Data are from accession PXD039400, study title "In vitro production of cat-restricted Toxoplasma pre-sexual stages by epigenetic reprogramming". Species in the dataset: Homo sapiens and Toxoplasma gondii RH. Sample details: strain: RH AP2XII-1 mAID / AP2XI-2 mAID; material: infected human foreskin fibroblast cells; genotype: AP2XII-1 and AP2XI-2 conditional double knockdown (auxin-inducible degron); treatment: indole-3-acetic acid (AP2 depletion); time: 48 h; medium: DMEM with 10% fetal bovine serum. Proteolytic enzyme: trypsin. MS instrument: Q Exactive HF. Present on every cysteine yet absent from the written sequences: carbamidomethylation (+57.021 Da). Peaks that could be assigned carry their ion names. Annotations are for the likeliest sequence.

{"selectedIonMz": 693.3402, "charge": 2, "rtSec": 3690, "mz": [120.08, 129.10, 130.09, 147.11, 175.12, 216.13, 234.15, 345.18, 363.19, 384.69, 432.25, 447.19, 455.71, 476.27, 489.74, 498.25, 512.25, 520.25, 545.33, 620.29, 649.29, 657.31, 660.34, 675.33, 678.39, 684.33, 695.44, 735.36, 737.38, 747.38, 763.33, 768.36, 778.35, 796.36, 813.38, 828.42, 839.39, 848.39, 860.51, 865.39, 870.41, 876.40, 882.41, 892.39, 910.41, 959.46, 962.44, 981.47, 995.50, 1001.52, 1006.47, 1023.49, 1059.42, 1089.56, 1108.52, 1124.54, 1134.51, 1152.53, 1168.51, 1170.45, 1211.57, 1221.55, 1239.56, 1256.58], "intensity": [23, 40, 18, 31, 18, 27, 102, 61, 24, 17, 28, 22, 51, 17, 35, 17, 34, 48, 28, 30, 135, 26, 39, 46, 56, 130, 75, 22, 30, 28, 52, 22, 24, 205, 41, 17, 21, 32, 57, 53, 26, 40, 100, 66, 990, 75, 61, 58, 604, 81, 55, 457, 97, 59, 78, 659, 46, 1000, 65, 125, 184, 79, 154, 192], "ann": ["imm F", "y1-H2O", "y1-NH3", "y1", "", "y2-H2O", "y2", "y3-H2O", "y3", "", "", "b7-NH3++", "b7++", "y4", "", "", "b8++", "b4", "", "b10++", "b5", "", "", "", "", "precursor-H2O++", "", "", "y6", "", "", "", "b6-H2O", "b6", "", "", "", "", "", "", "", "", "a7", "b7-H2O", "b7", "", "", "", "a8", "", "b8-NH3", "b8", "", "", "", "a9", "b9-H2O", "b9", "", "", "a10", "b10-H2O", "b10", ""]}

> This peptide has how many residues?
11 residues long.

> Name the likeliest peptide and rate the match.
FTRDEFNLESK
Reliability: confident

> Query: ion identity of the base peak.
The peak at m/z 1152.53 is assigned to b9, which represents the first 9 residues (FTRDEFNLE), charge 1+.